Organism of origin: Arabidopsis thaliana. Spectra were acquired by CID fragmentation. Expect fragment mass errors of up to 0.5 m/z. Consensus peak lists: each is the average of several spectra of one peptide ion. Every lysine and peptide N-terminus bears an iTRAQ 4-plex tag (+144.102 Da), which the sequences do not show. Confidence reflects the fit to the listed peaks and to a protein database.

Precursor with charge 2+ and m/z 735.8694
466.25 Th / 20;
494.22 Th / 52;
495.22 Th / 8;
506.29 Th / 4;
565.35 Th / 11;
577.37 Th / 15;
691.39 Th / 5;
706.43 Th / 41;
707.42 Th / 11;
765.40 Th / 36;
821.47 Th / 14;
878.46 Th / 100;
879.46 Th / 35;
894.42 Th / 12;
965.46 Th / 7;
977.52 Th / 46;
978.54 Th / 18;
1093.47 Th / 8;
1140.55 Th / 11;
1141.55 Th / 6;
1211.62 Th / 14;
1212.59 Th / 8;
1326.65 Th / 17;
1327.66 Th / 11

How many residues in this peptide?
11 residues long.

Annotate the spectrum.
y3 506.29 | y4 577.37 | y5 706.43 | y6 821.47 | y7 878.46 | y8 977.52 | y9 1140.55 | y10 1211.62 | b3 494.22 | b6 765.40 | b7 894.42 | b8 965.46 | b9 1093.47 | a3 466.25 | a4 565.35 | b3 M+1 495.22 | y5 M+1 707.42 | y7 M+1 879.46 | y8 M+1 978.54 | y9 M+1 1141.55 | y10 M+1 1212.59

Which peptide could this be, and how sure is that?
DAYVGDEAQSK
How sure: 99%

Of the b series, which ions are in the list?
b3, b6, b7, b8 and b9.

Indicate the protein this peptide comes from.
Actin-7 (ACT7, P53492), residues 53 to 63; the same sequence is also encoded elsewhere (other genes: 7).

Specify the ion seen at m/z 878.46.
The signal at m/z 878.46 corresponds to y7, namely the last 7 residues (GDEAQSK), charge 1+.